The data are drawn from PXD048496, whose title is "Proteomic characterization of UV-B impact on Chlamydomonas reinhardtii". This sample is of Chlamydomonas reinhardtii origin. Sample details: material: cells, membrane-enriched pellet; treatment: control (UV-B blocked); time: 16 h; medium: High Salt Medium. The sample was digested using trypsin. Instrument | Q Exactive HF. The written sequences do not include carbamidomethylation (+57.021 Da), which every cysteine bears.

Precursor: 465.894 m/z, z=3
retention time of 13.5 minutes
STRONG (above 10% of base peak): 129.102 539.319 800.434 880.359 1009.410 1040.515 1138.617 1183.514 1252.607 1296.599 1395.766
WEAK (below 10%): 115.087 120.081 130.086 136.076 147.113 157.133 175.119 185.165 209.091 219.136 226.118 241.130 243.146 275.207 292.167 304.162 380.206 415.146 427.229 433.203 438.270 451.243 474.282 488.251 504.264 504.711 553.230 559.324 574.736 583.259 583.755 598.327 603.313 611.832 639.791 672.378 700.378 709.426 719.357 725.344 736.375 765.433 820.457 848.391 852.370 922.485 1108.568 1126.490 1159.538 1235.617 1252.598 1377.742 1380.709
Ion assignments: F immonium at 120.081 | y1 at 175.119 | a2 at 185.165 | y2 at 304.162 | y3 at 433.203 | y7-NH3 2+ at 504.711 | y9-H2O 2+ at 583.259 | y9-NH3 2+ at 583.755 | y10-H2O 2+ at 639.791 | y5 at 736.375 | y6-NH3 at 848.391 | y8 at 1126.490 | y9 at 1183.514 | y10 at 1296.599
Peptide: VLGTCERFEER
Match probability: 99%
Formula: C58H94N18O20S
Explained intensity: 38%
Backbone bonds with an ion: 7 of 10
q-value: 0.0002
Source protein: T-complex protein 1 subunit eta (CHLRE_01g026550v5, A0A2K3E6E9)
Taxon: Chlamydomonas reinhardtii
Residues the ladder does not order: T4-E6, R7-F8